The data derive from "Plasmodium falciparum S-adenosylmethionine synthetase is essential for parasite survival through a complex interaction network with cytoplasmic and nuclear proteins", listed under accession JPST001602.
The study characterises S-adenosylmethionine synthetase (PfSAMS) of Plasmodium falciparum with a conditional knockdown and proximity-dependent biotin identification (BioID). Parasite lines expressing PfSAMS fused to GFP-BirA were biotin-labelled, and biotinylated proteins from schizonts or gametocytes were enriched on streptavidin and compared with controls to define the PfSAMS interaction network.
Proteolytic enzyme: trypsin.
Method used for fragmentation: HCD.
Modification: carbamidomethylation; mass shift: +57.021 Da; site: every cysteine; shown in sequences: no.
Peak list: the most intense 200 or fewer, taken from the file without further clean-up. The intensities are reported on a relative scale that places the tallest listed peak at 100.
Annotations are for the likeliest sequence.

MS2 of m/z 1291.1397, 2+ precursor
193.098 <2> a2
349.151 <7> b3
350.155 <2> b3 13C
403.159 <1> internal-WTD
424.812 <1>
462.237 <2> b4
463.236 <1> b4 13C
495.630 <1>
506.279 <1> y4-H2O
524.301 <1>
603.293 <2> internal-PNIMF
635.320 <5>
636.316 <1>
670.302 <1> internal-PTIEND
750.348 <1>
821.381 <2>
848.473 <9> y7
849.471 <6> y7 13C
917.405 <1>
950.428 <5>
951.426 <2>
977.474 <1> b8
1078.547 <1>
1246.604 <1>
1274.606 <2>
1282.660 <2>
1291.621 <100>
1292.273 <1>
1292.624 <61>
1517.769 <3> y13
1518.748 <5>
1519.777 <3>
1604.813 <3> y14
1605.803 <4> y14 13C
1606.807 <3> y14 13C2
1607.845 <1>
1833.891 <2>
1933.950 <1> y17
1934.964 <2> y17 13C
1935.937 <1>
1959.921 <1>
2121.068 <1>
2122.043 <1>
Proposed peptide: GYQIWTDISPTIENDPNIMFVK - 90%
Molecular formula: C118H177N27O36S
Precursor mass error: +3.0 ppm
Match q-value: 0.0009
Residues the ladder does not order: G1-Q3, T6-I8, P10-D15, P16-K22